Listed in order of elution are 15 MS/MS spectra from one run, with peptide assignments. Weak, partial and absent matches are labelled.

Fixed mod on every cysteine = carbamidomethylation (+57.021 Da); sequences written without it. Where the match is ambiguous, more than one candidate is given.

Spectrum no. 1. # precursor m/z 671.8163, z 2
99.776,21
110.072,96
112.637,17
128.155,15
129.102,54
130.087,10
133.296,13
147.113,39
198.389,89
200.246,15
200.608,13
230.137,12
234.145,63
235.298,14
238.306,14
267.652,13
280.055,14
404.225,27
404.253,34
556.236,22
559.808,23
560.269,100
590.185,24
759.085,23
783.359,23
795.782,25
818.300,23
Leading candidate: STTEHNLPNDSK (0.90)
Explained peaks: Imm-H (110.072) | y1-H2O (129.102) | y1-NH3 (130.087) | y1 (147.113) | y2 (234.145) | b5 (556.236) | y5 (560.269) | b7 (783.359)

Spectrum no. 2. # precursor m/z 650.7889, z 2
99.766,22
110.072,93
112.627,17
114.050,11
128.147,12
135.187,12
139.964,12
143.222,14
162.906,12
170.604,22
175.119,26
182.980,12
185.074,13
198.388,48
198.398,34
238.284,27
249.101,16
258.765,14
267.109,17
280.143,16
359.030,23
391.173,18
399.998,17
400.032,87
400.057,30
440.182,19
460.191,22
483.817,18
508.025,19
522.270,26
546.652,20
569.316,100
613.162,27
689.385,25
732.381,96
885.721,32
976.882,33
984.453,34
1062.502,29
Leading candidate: NSDDHYSLHGR (0.90)
Explained peaks: Imm-H (110.072) | y1 (175.119) | y5 (569.316) | y6 (732.381) | y8 (984.453)

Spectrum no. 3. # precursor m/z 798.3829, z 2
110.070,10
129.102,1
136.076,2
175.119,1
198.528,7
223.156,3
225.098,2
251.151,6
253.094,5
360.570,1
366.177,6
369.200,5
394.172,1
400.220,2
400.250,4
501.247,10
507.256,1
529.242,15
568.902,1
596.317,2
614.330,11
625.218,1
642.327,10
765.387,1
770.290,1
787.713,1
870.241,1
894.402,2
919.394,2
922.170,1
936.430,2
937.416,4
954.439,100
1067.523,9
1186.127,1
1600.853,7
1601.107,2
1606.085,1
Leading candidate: YLDHLPSTGNEHGR (0.90)
Explained peaks: Imm-H (110.070) | Imm-Y (136.076) | y1 (175.119) | int(HL-CO) (223.156) | int(DH-CO) (225.098) | int(HL) (251.151) | int(DH) (253.094) | int(LDH) (366.177) | y3 (369.200) | a4 (501.247) | b4 (529.242) | a5 (614.330) | b5 (642.327) | y9-H2O (936.430) | y9-NH3 (937.416) | y9 (954.439) | y10 (1067.523)

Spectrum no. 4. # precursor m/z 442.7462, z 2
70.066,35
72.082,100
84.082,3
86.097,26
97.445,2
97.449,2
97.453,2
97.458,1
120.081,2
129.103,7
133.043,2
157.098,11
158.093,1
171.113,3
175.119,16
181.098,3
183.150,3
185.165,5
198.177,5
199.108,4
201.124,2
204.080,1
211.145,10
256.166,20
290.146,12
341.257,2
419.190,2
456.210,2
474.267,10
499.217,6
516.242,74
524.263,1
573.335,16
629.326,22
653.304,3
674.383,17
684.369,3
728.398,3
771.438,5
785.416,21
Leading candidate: VGVLPEDR (0.99)
Explained peaks: Imm-P (70.066) | Imm-V (72.082) | Imm-L/I (86.097) | a2 (129.103) | b2 (157.098) | y1-NH3 (158.093) | y1 (175.119) | b3 (256.166) | y2 (290.146) | y3 (419.190) | y4-NH3 (499.217) | y4 (516.242) | y5 (629.326) | y6 (728.398) | y7 (785.416)
Likely interfering peptide: LPTVTTPR (2+, m/z 442.76): b2 (211.145) | y4 (474.267) | y5 (573.335) | y6 (674.383) | y7 (771.438)

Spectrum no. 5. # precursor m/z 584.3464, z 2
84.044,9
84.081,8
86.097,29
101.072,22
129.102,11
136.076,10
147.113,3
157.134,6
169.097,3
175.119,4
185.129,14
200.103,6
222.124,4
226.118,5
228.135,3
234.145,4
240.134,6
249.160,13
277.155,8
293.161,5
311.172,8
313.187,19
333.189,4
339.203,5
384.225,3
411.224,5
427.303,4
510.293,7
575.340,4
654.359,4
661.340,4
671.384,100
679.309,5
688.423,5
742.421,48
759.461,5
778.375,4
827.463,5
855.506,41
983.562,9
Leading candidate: LAQLAPQITGR (0.99)
Explained peaks: Imm-Q-NH3 (84.044) | Imm-L/I (86.097) | Imm-Q (101.072) | a2 (157.134) | int(AP) (169.097) | y1 (175.119) | b2 (185.129) | int(AQ) (200.103) | int(PQ) (226.118) | b3 (313.187) | y3 (333.189) | int(PQI) (339.203) | int(AQLA) (384.225) | p-H2O++ (575.340) | y6-NH3 (654.359) | y6 (671.384) | y7 (742.421) | y8 (855.506) | y9 (983.562)

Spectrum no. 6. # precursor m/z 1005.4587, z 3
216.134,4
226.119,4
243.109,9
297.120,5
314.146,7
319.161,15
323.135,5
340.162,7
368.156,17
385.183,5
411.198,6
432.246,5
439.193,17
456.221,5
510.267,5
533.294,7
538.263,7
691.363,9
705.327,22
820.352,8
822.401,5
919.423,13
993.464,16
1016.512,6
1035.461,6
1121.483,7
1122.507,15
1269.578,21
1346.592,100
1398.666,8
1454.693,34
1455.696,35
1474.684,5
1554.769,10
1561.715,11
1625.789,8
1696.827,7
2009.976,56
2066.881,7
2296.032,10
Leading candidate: DTNSTTVNLSGDFTSKPQSDVDSSGGNQR (0.90)
Explained peaks: y7 (705.327) | y8 (820.352) | y9 (919.423) | y11 (1121.483) | y13 (1346.592) | y14 (1474.684) | y15 (1561.715) | y22 (2296.032)
Likely interfering peptide: ANGAAAVGKFEGNMGTTLGDK (2+, m/z 1004.99): b3 (243.109) | b4 (314.146) | y3 (319.161) | b5 (385.183) | y4 (432.246) | b6 (456.221) | y5 (533.294) | y7 (691.363) | y8 (822.401) | y10 (993.464) | b11 (1016.512) | y11 (1122.507) | y12 (1269.578) | y14 (1454.693)

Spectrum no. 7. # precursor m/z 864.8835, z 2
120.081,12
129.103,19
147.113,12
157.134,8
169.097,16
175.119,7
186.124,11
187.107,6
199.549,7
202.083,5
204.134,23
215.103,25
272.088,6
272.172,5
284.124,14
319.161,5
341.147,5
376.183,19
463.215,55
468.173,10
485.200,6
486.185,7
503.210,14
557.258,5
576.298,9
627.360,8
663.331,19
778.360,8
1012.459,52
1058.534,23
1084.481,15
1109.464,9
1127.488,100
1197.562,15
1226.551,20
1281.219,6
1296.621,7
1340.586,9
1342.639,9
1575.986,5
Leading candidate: [Gln->pyro-Glu]-QSSM[Oxidation]VLTDNEYSEVK (0.90)
Explained peaks: y1-H2O (129.103) | y1 (147.113) | y9 (1084.481) | y10 (1197.562) | y11 (1296.621)

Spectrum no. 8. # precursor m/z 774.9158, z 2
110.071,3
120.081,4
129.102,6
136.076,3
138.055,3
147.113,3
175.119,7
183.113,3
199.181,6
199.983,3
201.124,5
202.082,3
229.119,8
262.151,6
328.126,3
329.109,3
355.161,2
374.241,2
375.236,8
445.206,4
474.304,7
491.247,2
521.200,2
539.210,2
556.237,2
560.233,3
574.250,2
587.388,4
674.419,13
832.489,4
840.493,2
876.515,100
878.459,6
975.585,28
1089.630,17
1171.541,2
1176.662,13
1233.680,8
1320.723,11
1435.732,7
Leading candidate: IDSGSNVTTSLVISR (0.99)
Explained peaks: y1 (175.119) | a2 (201.124) | int(SN) (202.082) | b2 (229.119) | y2 (262.151) | b4-H2O (355.161) | y3 (375.236) | y4 (474.304) | b6-H2O (556.237) | b6 (574.250) | y5 (587.388) | y6 (674.419) | y8 (876.515) | y9 (975.585) | y10 (1089.630) | y11 (1176.662) | y12 (1233.680) | y13 (1320.723) | y14 (1435.732)

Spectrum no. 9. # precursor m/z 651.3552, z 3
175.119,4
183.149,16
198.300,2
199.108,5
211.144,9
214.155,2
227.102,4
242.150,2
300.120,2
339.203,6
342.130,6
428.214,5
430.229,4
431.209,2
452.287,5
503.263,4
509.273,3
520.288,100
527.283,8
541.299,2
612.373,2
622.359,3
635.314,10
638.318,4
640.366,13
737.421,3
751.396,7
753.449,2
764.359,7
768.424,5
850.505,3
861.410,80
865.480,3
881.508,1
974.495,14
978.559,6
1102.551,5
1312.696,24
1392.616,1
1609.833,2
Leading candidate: LPSDKVPIQLPEDPFTR (0.99)
Explained peaks: y1 (175.119) | a2 (183.149) | int(PE-CO) (199.108) | b2 (211.144) | int(IQ-CO) (214.155) | int(PE) (227.102) | int(IQ) (242.150) | int(PSD) (300.120) | int(PIQ) (339.203) | int(PED) (342.130) | int(PSDK) (428.214) | int(SDKV) (430.229) | y7++ (431.209) | int(PIQL) (452.287) | y4-NH3 (503.263) | y4 (520.288) | int(PSDKV) (527.283) | b5 (541.299) | a6 (612.373) | b6-H2O (622.359) | y5 (635.314) | b6 (640.366) | b7 (737.421) | y6 (764.359) | b8 (850.505) | y7 (861.410) | y8 (974.495) | b9 (978.559) | y9 (1102.551) | y11 (1312.696)

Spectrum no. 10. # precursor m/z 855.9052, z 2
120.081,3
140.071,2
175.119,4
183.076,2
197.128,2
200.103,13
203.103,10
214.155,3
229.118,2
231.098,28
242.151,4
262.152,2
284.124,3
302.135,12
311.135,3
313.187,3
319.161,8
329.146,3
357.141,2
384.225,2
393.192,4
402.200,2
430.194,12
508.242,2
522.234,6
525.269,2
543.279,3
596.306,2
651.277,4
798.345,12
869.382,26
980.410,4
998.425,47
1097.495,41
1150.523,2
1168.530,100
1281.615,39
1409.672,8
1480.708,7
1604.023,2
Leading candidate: TEAQIAVEAFEEMSR (0.99)
Explained peaks: Imm-F (120.081) | y1 (175.119) | int(AQ) (200.103) | a2 (203.103) | int(QI-CO) (214.155) | int(VE) (229.118) | b2 (231.098) | int(QI) (242.151) | y2 (262.152) | b3-H2O (284.124) | b3 (302.135) | int(EAQ-H2O) (311.135) | int(AQI) (313.187) | int(EAQ) (329.146) | int(AQIA) (384.225) | y3 (393.192) | a4 (402.200) | b4 (430.194) | y4 (522.234) | b5-H2O (525.269) | b5 (543.279) | b6-H2O (596.306) | y5 (651.277) | y6 (798.345) | y7 (869.382) | y8-H2O (980.410) | y8 (998.425) | y9 (1097.495) | y10-H2O (1150.523) | y10 (1168.530) | y11 (1281.615) | y12 (1409.672) | y13 (1480.708)

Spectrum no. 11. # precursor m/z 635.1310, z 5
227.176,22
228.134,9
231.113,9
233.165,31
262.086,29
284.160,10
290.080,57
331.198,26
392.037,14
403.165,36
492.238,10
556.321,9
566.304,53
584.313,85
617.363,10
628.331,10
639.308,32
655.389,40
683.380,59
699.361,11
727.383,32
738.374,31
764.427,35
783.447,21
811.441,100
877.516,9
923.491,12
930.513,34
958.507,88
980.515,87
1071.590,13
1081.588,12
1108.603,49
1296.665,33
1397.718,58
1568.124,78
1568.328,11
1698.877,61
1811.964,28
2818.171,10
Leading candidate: ARPGTTVQFLCELSTITGMKGGKVFWMR (0.99)
Explained peaks: int(VQ) (228.134) | int(CE-CO) (262.086) | int(CE) (290.080) | int(LCE) (403.165) | y3 (492.238) | a6 (556.321) | b6-H2O (566.304) | b6 (584.313) | y4 (639.308) | a7 (655.389) | b7 (683.380) | y12++ (699.361) | y5 (738.374) | a8 (783.447) | b8 (811.441) | y7 (923.491) | a9 (930.513) | b9 (958.507) | y8 (980.515) | b10 (1071.590) | y9 (1108.603) | y11 (1296.665) | y12 (1397.718) | y15 (1698.877) | y16 (1811.964)

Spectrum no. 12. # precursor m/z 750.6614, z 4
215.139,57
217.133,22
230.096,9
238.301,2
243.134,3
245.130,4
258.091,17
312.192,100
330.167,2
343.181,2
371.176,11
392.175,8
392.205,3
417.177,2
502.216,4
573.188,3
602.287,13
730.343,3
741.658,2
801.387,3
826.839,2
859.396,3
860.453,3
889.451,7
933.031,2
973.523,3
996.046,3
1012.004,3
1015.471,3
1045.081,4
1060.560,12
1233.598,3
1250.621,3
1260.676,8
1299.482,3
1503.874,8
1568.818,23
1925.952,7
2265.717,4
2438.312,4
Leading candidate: LKRTLLGSVSSYVVHNAYVPCIMVPPV (0.60)
Explained peaks: y2 (215.139) | int(PC-CO) (230.096) | int(IM) (245.130) | int(PC) (258.091) | y3 (312.192) | int(PCI) (371.176) | int(PCIM) (502.216) | b14 (1503.874)

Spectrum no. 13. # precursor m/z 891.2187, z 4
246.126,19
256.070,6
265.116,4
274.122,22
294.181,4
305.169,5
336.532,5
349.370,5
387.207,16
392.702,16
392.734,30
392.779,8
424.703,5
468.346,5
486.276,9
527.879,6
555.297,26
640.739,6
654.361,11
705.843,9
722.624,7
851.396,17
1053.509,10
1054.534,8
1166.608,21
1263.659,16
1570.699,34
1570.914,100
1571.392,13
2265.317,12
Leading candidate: CIIVVSVPIPVDIELRDDLPPIQEYGSSYFK (0.60)
Explained peaks: a2 (246.126) | b2 (274.122) | y2 (294.181) | b3 (387.207) | b4 (486.276) | b6-H2O (654.361) | y7 (851.396)

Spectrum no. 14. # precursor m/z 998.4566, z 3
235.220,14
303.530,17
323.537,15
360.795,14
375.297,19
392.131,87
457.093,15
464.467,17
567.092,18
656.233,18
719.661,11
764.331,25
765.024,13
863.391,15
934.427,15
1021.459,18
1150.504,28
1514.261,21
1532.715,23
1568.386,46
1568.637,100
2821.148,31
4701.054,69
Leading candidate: [Gln->pyro-Glu]-QNWEDLIHHNMESLLESAVCVNEDK (0.90)
Explained peaks: b5 (656.233) | y6 (764.331) | y7 (863.391) | y8 (934.427) | y9 (1021.459) | y10 (1150.504)

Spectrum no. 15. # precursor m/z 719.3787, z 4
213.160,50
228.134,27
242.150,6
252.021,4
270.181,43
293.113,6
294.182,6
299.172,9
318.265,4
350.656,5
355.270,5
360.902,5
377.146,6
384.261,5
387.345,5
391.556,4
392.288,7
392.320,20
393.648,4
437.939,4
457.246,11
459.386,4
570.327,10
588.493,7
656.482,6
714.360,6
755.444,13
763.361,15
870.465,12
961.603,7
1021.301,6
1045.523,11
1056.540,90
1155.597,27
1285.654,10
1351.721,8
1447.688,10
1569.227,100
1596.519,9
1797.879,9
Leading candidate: VLGIGALNDFLKDAYEVGEDGKLYFK (0.90)
Explained peaks: b2 (213.160) | int(LN) (228.134) | int(IGA) (242.150) | b3 (270.181) | int(YE) (293.113) | y2 (294.182) | int(ALN) (299.172) | int(NDF) (377.146) | y3 (457.246) | y4 (570.327) | y6 (755.444) | y7 (870.465) | y9 (1056.540) | y10 (1155.597) | y12 (1447.688)

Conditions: The specimen is from Schistosoma mansoni. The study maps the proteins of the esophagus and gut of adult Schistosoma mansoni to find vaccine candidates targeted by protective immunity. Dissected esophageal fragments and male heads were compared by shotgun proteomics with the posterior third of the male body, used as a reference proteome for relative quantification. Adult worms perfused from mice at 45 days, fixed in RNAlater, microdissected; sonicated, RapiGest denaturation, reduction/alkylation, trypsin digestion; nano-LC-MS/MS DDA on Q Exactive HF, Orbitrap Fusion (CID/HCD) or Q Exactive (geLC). Conditions of this sample: material: esophageal fragment; time: adult, 45 days after mouse infection. The proteins had been digested by trypsin.